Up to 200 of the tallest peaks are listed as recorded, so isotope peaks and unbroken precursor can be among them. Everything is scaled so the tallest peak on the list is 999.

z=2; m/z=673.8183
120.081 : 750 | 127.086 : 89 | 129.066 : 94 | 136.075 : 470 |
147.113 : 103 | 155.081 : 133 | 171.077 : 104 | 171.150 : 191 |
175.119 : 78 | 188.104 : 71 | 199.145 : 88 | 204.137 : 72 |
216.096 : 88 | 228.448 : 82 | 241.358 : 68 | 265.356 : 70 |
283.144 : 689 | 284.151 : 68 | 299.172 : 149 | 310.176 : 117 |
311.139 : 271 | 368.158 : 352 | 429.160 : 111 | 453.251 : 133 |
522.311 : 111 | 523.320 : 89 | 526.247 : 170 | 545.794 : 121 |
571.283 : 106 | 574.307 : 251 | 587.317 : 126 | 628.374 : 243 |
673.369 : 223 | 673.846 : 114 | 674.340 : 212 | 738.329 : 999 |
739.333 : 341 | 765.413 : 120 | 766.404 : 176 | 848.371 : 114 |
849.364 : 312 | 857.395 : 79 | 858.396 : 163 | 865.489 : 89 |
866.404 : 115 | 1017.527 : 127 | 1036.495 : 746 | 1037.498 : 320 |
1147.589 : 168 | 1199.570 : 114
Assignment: FYGLQPDSEYK
Estimated confidence: very strong, 99%
Modified residues: none
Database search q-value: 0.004
Species: Rattus norvegicus
Observed mass: 1345.622 Da
Peptide ends: one end was not made by the enzyme
Peak labels: y1 147.113; y2 310.176; y4 526.247; y6 738.329; y7 866.404; y9 1036.495; y10 1199.570; b2 311.139; b3 368.158; y7-H2O 848.371; y7-NH3 849.364; a2 283.144; internal-GLQ 299.172; internal-PDSE 429.160; imm F 120.081; imm Y 136.075; y6 iso1 739.333; y9 iso1 1037.498

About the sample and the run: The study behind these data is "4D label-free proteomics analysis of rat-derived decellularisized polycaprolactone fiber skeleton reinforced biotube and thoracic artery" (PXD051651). Sample species: Rattus norvegicus. The sample: material: decellularized polycaprolactone fiber reinforced biotube. Digestion enzyme: trypsin. Fragmentation by HCD; spectra measured on Orbitrap Fusion.